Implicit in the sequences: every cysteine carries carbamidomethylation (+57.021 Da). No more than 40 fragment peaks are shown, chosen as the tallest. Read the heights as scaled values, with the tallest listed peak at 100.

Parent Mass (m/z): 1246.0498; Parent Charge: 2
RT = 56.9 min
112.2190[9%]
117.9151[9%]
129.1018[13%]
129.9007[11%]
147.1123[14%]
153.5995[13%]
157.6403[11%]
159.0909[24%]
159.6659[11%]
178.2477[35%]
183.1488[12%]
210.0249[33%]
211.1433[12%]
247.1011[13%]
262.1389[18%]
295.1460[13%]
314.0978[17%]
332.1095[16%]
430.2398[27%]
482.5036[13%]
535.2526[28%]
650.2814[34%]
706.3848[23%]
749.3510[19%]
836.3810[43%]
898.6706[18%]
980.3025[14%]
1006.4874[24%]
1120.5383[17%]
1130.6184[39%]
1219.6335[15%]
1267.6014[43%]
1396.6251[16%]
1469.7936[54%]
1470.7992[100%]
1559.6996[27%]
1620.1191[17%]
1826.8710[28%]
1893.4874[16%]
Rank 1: DSEWM(+15.99)GPLYEFNGLSVDCIDK
How sure: fairly confident
Other candidates: none found
Modified residues: oxidation on M5
Precursor mass error: +5.3 ppm
Matched intensity: 45%
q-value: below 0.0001
Measured neutral mass: 2490.085 Da
Order not shown by the fragments: D1-E3, W4-M5, G6-L8, G13-L14, C18-I19
Fragment annotation:
* 1267.60 = y11
* 836.38 = y7
* 650.28 = y5
* 1826.87 = y16
* 535.25 = y4
* 1559.70 = y13
* 1006.49 = y9
* 159.09 = imm. W
* 749.35 = y6
* 262.14 = y2
* 314.10 = b3-18
* 1120.54 = y10
* 1396.63 = y12
* 332.11 = b3
* 147.11 = y1
* 129.10 = y1-18
* 183.15 = PL-28 internal
* 211.14 = PL internal

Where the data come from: Derived from Prevotella intermedia ATCC 25611 = DSM 20706. Recorded for this sample: strain: ATCC 25611. The protease used was trypsin. The data come from Orbitrap Fusion Lumos.